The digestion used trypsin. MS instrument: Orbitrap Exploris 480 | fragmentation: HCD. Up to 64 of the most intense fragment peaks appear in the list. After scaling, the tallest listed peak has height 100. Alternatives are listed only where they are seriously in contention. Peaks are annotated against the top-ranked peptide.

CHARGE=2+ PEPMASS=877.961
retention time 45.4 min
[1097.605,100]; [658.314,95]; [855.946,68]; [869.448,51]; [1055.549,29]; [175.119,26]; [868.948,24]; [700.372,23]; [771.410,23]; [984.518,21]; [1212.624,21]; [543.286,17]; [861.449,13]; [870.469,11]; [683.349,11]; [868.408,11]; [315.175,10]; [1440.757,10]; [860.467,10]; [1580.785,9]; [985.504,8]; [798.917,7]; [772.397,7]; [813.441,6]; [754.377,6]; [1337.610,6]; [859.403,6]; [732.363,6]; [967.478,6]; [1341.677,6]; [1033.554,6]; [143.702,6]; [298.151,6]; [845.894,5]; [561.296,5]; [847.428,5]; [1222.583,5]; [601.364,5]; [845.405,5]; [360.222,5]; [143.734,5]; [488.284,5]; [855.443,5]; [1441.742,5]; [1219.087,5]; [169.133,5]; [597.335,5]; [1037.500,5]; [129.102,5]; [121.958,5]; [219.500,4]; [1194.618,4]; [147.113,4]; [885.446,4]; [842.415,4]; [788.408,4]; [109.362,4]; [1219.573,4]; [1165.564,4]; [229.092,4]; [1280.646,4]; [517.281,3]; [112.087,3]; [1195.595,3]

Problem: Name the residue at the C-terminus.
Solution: It is arginine (R).

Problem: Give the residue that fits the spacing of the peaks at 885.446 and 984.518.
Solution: The peaks are 99.072 apart, matching valine (V) with residue mass 99.068.

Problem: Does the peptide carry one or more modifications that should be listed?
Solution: Nope.

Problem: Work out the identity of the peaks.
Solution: 1097.605 [y10]; 658.314 [b6]; 869.448 [parent-17^2]; 1055.549 [b10]; 175.119 [y1]; 868.948 [parent-18^2]; 700.372 [y6]; 771.410 [b7]; 984.518 [b9]; 1212.624 [y11]; 543.286 [b5]; 870.469 [y8]; 683.349 [y6-17]; 868.408 [b8-17]; 315.175 [b3]; 1440.757 [y13]; 1580.785 [b15]; 798.917 [y14^2]; 754.377 [b7-17]; 967.478 [b9-17]; 1341.677 [y12]; 298.151 [b3-17]; 1194.618 [y11-18]; 885.446 [b8]; 1280.646 [b12]; 112.087 [imm. R-17]; 1195.595 [y11-17]

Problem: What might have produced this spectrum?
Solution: TGRVEDLNVAPQQTAR
Estimated confidence: confident, 99%

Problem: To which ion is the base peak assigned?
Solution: That's y10 at m/z 1097.605, in other words the last 10 residues (LNVAPQQTAR), charge 1+.

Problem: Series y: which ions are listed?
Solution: y1, y6, y8, y10, y11, y12, y13 and y14.